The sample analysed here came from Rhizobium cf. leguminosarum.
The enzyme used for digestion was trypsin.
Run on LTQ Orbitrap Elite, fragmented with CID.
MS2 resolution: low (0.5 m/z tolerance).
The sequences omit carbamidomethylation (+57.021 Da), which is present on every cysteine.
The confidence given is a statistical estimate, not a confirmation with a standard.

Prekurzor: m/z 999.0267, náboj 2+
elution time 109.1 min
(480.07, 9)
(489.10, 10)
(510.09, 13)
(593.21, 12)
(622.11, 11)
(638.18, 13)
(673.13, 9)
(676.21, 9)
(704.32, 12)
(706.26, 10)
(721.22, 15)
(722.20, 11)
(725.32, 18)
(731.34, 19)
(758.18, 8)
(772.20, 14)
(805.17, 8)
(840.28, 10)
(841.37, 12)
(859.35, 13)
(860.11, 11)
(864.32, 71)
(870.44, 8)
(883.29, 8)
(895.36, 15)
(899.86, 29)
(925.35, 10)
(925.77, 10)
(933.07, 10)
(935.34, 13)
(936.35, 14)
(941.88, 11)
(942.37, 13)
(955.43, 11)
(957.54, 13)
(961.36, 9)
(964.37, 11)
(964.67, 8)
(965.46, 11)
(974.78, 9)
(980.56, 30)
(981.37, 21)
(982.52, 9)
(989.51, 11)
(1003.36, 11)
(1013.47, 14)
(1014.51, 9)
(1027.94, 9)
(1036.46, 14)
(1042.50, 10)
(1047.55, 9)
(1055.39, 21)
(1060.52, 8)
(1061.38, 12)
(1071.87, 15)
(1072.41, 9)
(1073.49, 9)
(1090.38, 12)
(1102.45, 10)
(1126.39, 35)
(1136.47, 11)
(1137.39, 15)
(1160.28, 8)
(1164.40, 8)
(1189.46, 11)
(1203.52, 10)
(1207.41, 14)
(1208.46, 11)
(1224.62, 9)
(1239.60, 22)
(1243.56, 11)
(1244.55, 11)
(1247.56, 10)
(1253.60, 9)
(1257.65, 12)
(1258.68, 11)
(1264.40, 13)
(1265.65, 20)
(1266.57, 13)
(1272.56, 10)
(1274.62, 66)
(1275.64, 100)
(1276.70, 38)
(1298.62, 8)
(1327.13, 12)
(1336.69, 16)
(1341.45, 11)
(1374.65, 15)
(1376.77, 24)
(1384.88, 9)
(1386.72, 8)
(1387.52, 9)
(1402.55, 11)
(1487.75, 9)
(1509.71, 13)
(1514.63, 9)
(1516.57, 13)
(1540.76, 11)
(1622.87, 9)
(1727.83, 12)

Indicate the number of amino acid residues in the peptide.
It contains 19 residues.

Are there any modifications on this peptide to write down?
None.

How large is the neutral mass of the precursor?
Taking the proton mass 1.00728 off the m/z and then multiplying by 2 gives 1996.039 Da.

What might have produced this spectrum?
1. VVAPDLYIACGISGAIQHL, probability 0.99

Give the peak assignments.
510.09: y4; 638.18: y6; 725.32: y7; 895.36: y9; 1055.39: y10; 1126.39: y11; 1239.60: y12; 1402.55: y13; 1727.83: y16; 864.32: y16 2+; 899.86: y17 2+; 942.37: b9; 1102.45: b10; 1272.56: b12; 758.18: b7 or y14 2+

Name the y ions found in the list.
y4, y6, y7, y9, y10, y11, y12, y13, y16 and y17.